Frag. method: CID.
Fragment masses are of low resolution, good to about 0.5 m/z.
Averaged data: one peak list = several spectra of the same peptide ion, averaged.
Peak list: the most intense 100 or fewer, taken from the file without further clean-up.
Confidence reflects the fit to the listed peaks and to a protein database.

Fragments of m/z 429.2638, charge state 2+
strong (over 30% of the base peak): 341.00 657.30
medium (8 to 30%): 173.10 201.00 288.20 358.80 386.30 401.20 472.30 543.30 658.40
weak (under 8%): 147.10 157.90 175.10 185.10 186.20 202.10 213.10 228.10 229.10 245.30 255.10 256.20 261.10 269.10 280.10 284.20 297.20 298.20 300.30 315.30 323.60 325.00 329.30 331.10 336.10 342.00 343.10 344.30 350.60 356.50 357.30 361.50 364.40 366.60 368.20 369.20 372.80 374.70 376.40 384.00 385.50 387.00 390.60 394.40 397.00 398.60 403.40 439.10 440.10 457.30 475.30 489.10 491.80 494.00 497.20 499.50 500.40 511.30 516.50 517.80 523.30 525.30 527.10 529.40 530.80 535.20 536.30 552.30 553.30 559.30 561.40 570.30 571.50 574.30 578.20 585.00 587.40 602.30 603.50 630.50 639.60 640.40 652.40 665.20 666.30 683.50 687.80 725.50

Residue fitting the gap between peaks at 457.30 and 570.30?
A gap of 113.00 fits leucine or isoleucine (L/I), residue mass 113.08.

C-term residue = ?
R = arginine.

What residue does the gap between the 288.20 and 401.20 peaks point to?
The separation is 113.00, consistent with leucine or isoleucine (L/I) at residue mass 113.08.

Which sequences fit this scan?
SLNAALLR
Confidence: firm, 99%

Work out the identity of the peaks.
173.10 = a2, 175.10 = y1, 201.00 = b2, 288.20 = y2, 315.30 = b3, 329.30 = y6^2, 368.20 = b4-H2O, 386.30 = b4, 401.20 = y3, 439.10 = b5-H2O, 457.30 = b5, 472.30 = y4, 543.30 = y5, 570.30 = b6, 640.40 = y6-NH3, 657.30 = y6, 658.40 = y6+i, 683.50 = b7

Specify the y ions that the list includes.
y1, y2, y3, y4, y5 and y6.

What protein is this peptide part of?
UDP-glucose 4-epimerase uge1 (uge1, Q9Y7X5), residues 178 to 185.

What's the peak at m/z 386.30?
m/z 386.30 is due to b4, that is, the first 4 residues (SLNA), charge 1+.

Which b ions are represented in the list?
b2, b3, b4, b5, b6 and b7.